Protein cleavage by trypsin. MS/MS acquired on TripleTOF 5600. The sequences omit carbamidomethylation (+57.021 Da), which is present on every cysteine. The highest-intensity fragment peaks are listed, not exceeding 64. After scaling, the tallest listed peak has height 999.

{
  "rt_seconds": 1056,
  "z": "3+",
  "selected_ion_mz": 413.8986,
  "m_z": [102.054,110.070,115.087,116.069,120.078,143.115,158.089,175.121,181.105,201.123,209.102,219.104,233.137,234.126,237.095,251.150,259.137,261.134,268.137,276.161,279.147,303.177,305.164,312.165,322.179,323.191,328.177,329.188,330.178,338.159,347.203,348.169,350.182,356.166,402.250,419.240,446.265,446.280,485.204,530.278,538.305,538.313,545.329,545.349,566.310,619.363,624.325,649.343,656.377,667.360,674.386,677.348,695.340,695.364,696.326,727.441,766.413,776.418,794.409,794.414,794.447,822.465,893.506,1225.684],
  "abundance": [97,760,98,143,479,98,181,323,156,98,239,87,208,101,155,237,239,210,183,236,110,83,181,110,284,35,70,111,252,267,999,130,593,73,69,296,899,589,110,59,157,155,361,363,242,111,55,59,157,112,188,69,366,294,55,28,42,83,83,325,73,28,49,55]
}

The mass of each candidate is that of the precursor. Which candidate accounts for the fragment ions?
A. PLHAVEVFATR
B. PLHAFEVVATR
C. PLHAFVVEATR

B
Matched fragment ions of the b and y series: 5 for A, 12 for B and 7 for C.

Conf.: 99%
Annotation: 175.12 y1; 276.16 y2; 347.20 y3; 446.27 y4; 545.35 y5; 674.39 y6; 419.24 b4; 566.31 b5; 695.34 b6; 348.17 b6^2; 794.41 b7; 893.51 b8; 158.09 y1-NH3; 259.14 y2-NH3; 329.19 y3-H2O; 330.18 y3-NH3; 656.38 y6-H2O; 201.12 b4-H2O^2; 677.35 b6-H2O; 776.42 b7-H2O; 538.31 a5; 667.36 a6; 766.41 a7; 181.11 internal HA-CO; 209.10 internal HA; 251.15 internal LH; 356.17 internal HAF; 102.05 Imm-E; 110.07 Imm-H; 120.08 Imm-F